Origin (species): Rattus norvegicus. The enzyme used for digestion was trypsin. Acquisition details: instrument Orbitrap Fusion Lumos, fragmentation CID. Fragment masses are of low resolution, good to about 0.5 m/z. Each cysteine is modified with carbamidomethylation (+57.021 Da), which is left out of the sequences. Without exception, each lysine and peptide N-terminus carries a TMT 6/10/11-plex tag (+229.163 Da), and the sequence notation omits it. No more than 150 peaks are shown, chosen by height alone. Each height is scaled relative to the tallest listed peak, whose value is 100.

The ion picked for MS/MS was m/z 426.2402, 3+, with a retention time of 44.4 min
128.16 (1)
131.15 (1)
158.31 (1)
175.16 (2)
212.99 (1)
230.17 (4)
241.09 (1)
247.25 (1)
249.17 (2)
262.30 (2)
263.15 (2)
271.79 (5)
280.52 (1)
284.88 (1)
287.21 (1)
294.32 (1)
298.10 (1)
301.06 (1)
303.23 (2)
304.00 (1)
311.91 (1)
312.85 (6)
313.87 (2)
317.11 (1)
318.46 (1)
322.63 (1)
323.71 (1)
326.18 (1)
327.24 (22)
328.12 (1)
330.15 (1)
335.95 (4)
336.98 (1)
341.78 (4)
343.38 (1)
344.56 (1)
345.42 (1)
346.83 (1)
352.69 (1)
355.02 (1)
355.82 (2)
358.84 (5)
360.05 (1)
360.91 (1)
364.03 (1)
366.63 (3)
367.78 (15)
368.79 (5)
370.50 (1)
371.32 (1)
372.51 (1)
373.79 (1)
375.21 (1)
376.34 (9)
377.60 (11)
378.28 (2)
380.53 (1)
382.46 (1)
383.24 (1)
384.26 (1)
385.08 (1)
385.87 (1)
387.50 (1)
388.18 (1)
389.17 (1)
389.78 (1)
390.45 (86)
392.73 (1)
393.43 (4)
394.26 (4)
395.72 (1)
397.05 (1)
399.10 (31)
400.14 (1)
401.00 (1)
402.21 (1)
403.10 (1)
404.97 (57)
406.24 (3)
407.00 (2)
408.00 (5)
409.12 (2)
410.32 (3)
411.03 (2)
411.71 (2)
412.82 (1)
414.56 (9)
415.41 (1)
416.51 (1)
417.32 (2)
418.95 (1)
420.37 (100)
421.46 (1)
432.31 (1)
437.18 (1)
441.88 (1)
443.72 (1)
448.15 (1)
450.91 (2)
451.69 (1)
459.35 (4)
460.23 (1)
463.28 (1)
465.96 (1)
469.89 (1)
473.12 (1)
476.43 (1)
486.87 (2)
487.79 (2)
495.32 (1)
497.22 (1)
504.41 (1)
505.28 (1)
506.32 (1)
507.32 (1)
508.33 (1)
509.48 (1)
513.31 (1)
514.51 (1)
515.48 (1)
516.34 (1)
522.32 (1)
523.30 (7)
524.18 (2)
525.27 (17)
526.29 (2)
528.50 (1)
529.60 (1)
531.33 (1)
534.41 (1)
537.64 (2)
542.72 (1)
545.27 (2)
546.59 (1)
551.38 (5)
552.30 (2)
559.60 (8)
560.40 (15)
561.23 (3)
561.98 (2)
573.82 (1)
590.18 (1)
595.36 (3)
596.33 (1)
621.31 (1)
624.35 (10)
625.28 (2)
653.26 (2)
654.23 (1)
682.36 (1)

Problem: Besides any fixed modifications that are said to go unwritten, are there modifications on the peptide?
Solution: Yes. Present: oxidation on M6.

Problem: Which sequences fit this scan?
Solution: {"ASHQTM[Oxidation]K": "95%"}

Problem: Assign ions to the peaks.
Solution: 376.34 -> y1; 523.30 -> y2; 624.35 -> y3; 525.27 -> b3; 327.24 -> b4^2+; 377.60 -> b5^2+; 367.78 -> y4-H2O^2+; 420.37 -> precursor-H2O^3+; 524.18 -> y2 iso1; 526.29 -> b3 iso1; 625.28 -> y3 iso1

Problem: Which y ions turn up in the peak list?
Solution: y1, y2 and y3.

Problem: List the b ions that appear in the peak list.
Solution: b3, b4 and b5.

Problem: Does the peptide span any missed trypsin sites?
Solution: None present.

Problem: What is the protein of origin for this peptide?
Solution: Fibrinogen-like protein 1 (Fgl1, Q5M8C6), residues 229 to 235.